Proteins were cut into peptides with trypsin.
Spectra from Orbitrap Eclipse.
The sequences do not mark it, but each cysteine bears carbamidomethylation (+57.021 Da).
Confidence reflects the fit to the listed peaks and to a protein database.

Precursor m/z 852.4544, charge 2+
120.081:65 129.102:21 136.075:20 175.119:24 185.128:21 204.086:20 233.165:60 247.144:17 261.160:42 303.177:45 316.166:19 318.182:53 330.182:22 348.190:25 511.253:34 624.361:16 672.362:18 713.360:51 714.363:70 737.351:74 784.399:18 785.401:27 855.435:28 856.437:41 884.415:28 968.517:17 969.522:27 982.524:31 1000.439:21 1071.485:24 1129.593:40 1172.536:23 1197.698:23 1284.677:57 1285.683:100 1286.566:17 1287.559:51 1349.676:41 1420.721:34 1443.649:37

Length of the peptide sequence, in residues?
Number of residues: 15.

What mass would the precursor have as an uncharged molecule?
1702.894 Da, from (m/z − 1.00728) × 2.

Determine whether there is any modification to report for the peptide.
The answer is no.

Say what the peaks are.
mz,ion
175.119,y1
303.177,y2
624.361,y5
982.524,y8
1129.593,y9
1349.676,y11
1420.721,y12
185.128,b2
120.081,F immonium
136.075,Y immonium

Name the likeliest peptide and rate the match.
ALVAGYFMQVAHLQR
Assignment confidence: 0.99
Looks chimeric with: IFGVDTADFPEYNSK, charge 2, m/z 851.90; its peaks: b2 261.160, b3 318.182, y3 348.190, y4 511.253, y6 737.351, y7 884.415